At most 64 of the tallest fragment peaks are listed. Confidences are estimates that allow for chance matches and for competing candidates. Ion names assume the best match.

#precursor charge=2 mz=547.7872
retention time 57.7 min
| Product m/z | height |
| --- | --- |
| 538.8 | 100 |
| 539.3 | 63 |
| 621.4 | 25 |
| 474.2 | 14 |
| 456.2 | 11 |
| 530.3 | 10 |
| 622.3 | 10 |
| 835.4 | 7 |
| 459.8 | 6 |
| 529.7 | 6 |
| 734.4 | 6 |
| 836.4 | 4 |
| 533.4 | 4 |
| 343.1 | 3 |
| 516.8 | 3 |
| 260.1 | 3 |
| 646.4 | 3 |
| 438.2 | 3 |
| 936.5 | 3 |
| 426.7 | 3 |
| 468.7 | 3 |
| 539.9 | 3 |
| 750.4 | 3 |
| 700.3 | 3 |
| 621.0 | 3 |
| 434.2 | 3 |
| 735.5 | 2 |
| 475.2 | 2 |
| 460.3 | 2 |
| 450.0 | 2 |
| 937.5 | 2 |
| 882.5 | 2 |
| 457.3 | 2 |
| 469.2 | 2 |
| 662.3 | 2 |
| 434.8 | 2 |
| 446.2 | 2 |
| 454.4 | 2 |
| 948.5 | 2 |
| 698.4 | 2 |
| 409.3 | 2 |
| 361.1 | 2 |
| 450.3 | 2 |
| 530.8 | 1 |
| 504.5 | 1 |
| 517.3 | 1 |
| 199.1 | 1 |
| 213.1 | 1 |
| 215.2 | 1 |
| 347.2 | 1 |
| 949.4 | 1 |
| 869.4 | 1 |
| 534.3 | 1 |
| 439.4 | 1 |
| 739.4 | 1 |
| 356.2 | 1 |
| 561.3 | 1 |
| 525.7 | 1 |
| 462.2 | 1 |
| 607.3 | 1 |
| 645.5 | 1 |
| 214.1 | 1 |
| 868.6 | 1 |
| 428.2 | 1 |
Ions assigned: 621.4 y5, 734.4 y6 +L, 835.4 y7 +T, 936.5 y8 +T, 468.7 y8++, 260.1 b3 +TGT, 474.2 b5 +TL, 459.8 y8-H2O++, 343.1 b4-H2O, 456.2 b5-H2O, 538.8 precursor-H2O++, 457.3 b5-H2O isotope, 475.2 b5 isotope, 622.3 y5 isotope, 735.5 y6 isotope, 836.4 y7 isotope, 937.5 y8 isotope
Top candidate: TGTTLPDYVK - 99%
Modifications: none
Elemental formula: C49H79N11O17
Error: -5.2 ppm
Bond coverage: 4 of 9
From protein: Histidine kinase/HSP90-like ATPase domain-containing protein (AB1Y20_002618, A0AB34JB56)
Observed mass: 1093.560 Da

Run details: Sample: Prymnesium parvum. Proteins were digested with trypsin. These are CID spectra acquired on Orbitrap Fusion. Fragment tolerance: 0.5 m/z.